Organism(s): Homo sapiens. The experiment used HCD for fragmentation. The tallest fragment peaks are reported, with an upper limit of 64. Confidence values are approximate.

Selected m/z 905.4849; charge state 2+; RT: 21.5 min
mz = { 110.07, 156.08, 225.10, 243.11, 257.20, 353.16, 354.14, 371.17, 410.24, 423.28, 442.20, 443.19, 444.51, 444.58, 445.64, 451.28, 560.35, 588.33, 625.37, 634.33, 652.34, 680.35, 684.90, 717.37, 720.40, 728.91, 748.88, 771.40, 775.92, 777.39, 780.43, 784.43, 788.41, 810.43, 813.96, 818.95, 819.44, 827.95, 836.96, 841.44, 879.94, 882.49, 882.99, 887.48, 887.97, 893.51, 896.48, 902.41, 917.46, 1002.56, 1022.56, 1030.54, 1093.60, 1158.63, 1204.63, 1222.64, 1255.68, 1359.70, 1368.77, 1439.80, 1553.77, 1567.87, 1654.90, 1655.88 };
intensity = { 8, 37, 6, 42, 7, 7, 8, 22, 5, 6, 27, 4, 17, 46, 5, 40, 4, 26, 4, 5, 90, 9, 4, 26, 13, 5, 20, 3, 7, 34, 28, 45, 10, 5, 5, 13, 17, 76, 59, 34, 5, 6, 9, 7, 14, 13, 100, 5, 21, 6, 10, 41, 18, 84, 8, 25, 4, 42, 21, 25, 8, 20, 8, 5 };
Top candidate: KKGHHEAEIKPLAQSH, probability 99%
Formula: C79H128N26O23
Monoisotopic mass: 1808.9646 Da
Precursor mass error: -5.1 ppm
Intensity explained: 84%
Cleavages seen: 15 of 15
Protein match: Myoglobin (MB, P02144)
Location: 79-94
Taxon: Homo sapiens
Residues the ladder does not order: none
Fragment matches: 896.48: parent-H2O²⁺, 652.34: y6, 1158.63: b10, 827.95: b15²⁺, 784.43: b14²⁺, 1359.70: y12, 243.11: y2, 1030.54: b9, 451.28: b4, 156.08: y1, 777.39: y14²⁺, 841.44: y15²⁺, 780.43: y7, 442.20: y4, 588.33: b5, 717.37: b6, 1439.80: b13, 1222.64: y11, 371.17: y3, 917.46: b8, 1368.77: b12, 1567.87: b14, 748.88: y13²⁺, 1093.60: y10, 819.44: b15-NH3²⁺, 893.51: y8, 818.95: b15-H2O²⁺, 720.40: b13²⁺, 1022.56: y9, 788.41: b7, 680.35: y12²⁺, 110.07: H immonium, 1553.77: y14, 1204.63: y11-H2O, 1654.90: b15, 354.14: y3-NH3, 257.20: b2, 353.16: y3-H2O, 775.92: b14-NH3²⁺, 225.10: y2-H2O, 423.28: a4, 410.24: internal-PLAQ, 634.33: y6-H2O, 1255.68: b11